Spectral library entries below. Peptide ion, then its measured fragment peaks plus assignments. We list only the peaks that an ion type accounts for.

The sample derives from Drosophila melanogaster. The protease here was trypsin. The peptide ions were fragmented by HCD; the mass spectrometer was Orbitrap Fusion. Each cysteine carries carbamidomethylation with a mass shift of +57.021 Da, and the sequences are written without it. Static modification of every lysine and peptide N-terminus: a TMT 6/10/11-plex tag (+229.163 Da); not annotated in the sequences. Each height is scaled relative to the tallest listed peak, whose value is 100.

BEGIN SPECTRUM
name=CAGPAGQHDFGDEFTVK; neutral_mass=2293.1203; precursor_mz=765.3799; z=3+
Peak      mz        Rel. Int. Annotation
1         110.0713  100       immonium H
2         120.0808  15        immonium F
3         230.1698  58        cleaved tag
4         376.2755  37        y1
5         390.2002  10        b1
6         461.2376  8         b2
7         475.3451  11        y2
8         518.2598  17        b3
9         576.3920  12        y3
10        658.3555  7         a5
11        686.3500  6         b5
12        723.4589  5         y4
13        743.3727  11        b6
14        871.4304  10        b7
END SPECTRUM
How sure: 0.99

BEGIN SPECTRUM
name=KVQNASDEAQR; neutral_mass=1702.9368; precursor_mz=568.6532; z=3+
Peak      mz        Rel. Int. Annotation
1         175.1185  46        y1
2         230.1701  32        cleaved tag
3         343.7512  13        b2^2
4         407.7807  14        b3^2
5         464.8025  38        b4^2
6         503.2564  39        y4
7         601.3502  100       b7^2
8         665.8710  34        b8^2
9         705.3132  13        y6
10        776.3534  15        y7
11        1001.4272 11        y9-17
END SPECTRUM
How sure: 0.99

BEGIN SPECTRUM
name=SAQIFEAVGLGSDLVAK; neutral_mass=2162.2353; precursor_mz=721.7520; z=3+
Peak      mz        Rel. Int. Annotation
1         120.0807  100       immonium F
2         143.1177  22        int(AV-28)
3         171.1124  14        int(AV)
4         201.0868  14        int(EA)
5         229.1178  8         int(DL)
6         230.1697  48        cleaved tag
7         277.1174  29        int(FE)
8         373.1711  11        int(LGSD)
9         376.2752  71        y1
10        447.3124  98        y2
11        516.2983  58        b3
12        546.3806  54        y3
13        629.3821  99        b4
14        659.4641  26        y4
15        774.4929  16        y5
16        776.4515  40        b5
17        861.5193  12        y6
18        905.4918  46        b6
19        918.5461  22        y7
20        976.5290  61        b7
21        1075.5986 12        b8
22        1076.6046 14        b8+i
23        1088.6484 8         y9
24        1132.6180 16        b9
25        1133.6223 18        b9+i
END SPECTRUM
How sure: 0.99